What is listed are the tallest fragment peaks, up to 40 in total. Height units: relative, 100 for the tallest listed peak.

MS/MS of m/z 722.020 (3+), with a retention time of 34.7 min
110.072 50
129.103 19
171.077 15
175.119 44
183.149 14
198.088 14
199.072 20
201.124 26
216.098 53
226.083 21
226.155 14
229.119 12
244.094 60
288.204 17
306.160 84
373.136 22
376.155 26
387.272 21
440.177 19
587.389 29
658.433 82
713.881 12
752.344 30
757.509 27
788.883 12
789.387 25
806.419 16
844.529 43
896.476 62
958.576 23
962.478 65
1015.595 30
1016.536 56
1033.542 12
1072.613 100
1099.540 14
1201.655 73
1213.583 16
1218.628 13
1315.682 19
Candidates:
* DLM(+15.99)IVNM(+15.99)GPQHPSMHGVLR | 99%
Modifications: oxidation on M3 and oxidation on M7
Monoisotopic mass: 2163.0387 Da
Explained intensity: 23%
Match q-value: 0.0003
Observed mass: 2163.038 Da
Order not fixed by the main ion series: D1-L2, I4-V5, N6-M7, G8-Q10, P12-G16
Peak annotations: {"110.072": "imm. H", "175.119": "y1", "201.124": "a2", "229.119": "b2", "288.204": "y2", "376.155": "b3", "387.272": "y3", "788.883": "y14(2+)", "896.476": "y8", "1033.542": "y9", "1315.682": "y12"}
Probable second peptide in the scan: NEEGGNSVATVVLR, 2+, precursor 722.87. Ions: b2 244.094, b3 373.136, y5 587.389, y8 844.529, y9 958.576, y10 1015.595, y11 1072.613, y12 1201.655

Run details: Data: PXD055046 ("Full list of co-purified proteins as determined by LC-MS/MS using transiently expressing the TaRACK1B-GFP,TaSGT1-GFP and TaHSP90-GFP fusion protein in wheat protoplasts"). Source species: Triticum aestivum. Recorded for this sample: material: protoplasts; genotype: transient expression of TaSGT1-GFP; treatment: bait TaSGT1-GFP; time: 16 h after transfection; extract: immunoprecipitation eluate. The protease used was trypsin. For these spectra the fragmentation method was HCD.